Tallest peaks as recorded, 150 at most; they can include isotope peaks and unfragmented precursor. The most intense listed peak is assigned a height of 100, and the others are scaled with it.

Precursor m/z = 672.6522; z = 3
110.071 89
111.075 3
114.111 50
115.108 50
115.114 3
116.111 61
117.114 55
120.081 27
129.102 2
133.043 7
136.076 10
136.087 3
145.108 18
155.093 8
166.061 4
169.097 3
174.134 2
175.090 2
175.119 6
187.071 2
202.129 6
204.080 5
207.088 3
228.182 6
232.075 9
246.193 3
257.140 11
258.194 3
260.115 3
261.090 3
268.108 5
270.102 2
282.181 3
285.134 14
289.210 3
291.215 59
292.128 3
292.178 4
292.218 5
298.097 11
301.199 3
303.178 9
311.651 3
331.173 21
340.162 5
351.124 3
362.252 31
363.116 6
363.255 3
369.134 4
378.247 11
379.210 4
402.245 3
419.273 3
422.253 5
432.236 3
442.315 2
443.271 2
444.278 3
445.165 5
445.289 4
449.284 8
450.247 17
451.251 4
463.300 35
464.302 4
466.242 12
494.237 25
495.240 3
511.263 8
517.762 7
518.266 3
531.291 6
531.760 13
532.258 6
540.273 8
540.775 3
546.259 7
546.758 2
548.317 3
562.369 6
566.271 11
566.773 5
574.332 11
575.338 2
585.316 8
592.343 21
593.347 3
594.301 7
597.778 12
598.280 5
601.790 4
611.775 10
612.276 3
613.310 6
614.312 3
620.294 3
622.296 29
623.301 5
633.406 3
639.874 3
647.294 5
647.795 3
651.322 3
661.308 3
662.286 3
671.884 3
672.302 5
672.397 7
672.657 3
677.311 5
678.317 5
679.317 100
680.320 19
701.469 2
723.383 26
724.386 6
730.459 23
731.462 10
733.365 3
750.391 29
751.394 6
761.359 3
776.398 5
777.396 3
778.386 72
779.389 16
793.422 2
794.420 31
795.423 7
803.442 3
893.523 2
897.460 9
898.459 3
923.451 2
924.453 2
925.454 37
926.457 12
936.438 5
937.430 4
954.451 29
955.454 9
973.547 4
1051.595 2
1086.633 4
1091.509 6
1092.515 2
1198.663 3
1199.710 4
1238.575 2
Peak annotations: 291.215: y1; 362.252: y2; 463.300: y3; 592.343: y4; 723.383: y5; 794.420: y6; 954.451: y7; 1091.509: y8; 546.259: y8 2+; 1238.575: y9; 202.129: b1; 331.173: b2; 494.237: b3; 622.296: b4; 679.317: b5; 778.386: b6; 925.454: b7; 531.760: b8 2+; 611.775: b9 2+; 647.294: b10 2+; 445.289: y3-H2O; 574.332: y4-H2O; 936.438: y7-H2O; 937.430: y7-NH3; 661.308: b5-H2O; 662.286: b5-NH3; 761.359: b6-NH3; 174.134: a1; 303.178: a2; 466.242: a3; 594.301: a4; 651.322: a5; 750.391: a6; 897.460: a7; 672.657: parent 3+; 204.080: internal C[Carbamidomethyl]A-CO; 232.075: internal C[Carbamidomethyl]A; 257.140: internal FH-CO; 261.090: internal ME; 270.102: internal HC[Carbamidomethyl]-CO; 285.134: internal FH; 292.128: internal YQ; 298.097: internal HC[Carbamidomethyl]; 363.116: internal C[Carbamidomethyl]AM; 369.134: internal HC[Carbamidomethyl]A; 445.165: internal FHC[Carbamidomethyl]; 110.071: H immonium; 120.081: F immonium; 133.043: C(cam) immonium; 136.076: Y immonium; 145.108: whole tag; 114.111: tag reporter; 115.108: tag reporter; 115.114: tag reporter; 116.111: tag reporter; 117.114: tag reporter; 111.075: H immonium iso1; 292.218: y1 iso1; 363.255: y2 iso1; 464.302: y3 iso1; 495.240: b3 iso1; 532.258: b8 2+ iso1; 546.758: y8 2+ iso1; 575.338: y4-H2O iso1; 593.347: y4 iso1; 612.276: b9 2+ iso1; 623.301: b4 iso1; 647.795: b10 2+ iso1; 680.320: b5 iso1; 724.386: y5 iso1; 751.394: a6 iso1; 779.389: b6 iso1; 795.423: y6 iso1; 898.459: a7 iso1; 926.457: b7 iso1; 955.454: y7 iso1; 1092.515: y8 iso1
Ranked matches:
- [iTRAQ4plex]-GEYQGVFHC[Carbamidomethyl]AMETAK[iTRAQ4plex] | probable
Modifications: an iTRAQ 4-plex tag on the N-terminus, carbamidomethylation on C9 and an iTRAQ 4-plex tag on K15
Matched intensity: 78%
Bond coverage: 14 of 14
Protein's organism: Mus musculus
Residues the ladder does not order: none

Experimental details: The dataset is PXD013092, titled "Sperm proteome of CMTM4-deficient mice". The biological source of the sample is Mus musculus. The protein sample was treated with trypsin for digestion. Instrument used: Q Exactive.